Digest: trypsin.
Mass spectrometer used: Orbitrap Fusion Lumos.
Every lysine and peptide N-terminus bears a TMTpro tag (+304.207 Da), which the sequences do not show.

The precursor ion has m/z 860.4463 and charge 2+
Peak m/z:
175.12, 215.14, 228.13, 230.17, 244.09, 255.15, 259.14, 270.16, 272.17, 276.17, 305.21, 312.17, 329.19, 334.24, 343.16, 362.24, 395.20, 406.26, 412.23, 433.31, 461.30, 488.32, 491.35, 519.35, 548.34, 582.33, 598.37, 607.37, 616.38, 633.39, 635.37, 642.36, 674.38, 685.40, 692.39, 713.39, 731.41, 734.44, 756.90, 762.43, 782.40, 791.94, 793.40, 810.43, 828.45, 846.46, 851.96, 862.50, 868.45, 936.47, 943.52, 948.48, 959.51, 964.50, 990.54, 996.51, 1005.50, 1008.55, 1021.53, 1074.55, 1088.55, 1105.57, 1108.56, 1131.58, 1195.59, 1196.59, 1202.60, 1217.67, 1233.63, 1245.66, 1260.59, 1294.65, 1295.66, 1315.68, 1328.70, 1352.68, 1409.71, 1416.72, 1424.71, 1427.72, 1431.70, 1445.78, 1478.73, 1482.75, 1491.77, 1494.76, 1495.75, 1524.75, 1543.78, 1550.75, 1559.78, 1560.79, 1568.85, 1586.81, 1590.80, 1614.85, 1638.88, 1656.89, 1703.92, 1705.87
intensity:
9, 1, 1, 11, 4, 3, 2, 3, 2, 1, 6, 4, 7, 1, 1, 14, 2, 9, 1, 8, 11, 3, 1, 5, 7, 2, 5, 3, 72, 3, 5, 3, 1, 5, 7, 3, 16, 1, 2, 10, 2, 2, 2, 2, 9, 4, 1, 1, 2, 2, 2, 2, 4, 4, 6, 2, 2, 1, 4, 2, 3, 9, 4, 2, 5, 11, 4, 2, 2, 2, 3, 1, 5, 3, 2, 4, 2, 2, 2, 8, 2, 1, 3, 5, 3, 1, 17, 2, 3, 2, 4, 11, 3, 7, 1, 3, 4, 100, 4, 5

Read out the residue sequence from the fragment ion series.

With m/z 860.4463 and charge 2+, the precursor has a neutral mass of 1718.878 Da.

The y ladder begins at 19.018 (water plus a proton) and is read from the C-terminus:
y1 175.12: +156.10 = R
y2 272.17: +97.05 = P
y3 329.19: +57.02 = G
Step from the last y ion to MH+: 1390.70 = residues not identified by this step

b ladder (N-terminus first), start = proton (1.007):
b1 362.24: +361.23 = G with the terminal +304.21
b2 461.30: +99.06 = V
b3 548.34: +87.04 = S
b4 635.37: +87.03 = S
b5 692.39: +57.02 = G
b7 846.46: +154.07 = maybe G + P; order not shown
b8 943.52: +97.06 = P
b9 1074.55: +131.03 = M
b10 1131.58: +57.03 = G

b 1131.58 plus y 329.19 differs from the neutral mass plus two protons by 260.12 = maybe L/I + M(+15.99), or P + Y; order not shown

These singly charged ions give only part of the sequence: GVSSG[gap 154.07]PMG[gap 260.12]GPR.

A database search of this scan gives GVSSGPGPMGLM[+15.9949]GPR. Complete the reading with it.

- PG: calculated 154.074, observed 154.07
- LM[+15.9949]: calculated 260.119, observed 260.12
Total: 1718.877 Da calculated, 1718.878 Da from the precursor.

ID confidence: near certain
Annotated peaks:
y1	175.12
y2-NH3	255.15
y2	272.17
cleaved tag	305.21
y3-NH3	312.17
y3	329.19
a1	334.24
b1	362.24
y4-CH4SO	412.23
a2	433.31
b2	461.30
b3	548.34
y6-CH4SO	582.33
a4	607.37
b4	635.37
b5-H2O	674.38
b5	692.39
y8-CH4SO	810.43
b7-H2O	828.45
b7	846.46
b8	943.52
y10-CH4SO	964.50
y11-CH4SO	1021.53
b9	1074.55
y12-CH4SO	1108.56
b10	1131.58
y13-CH4SO	1195.59
y14-CH4SO	1294.65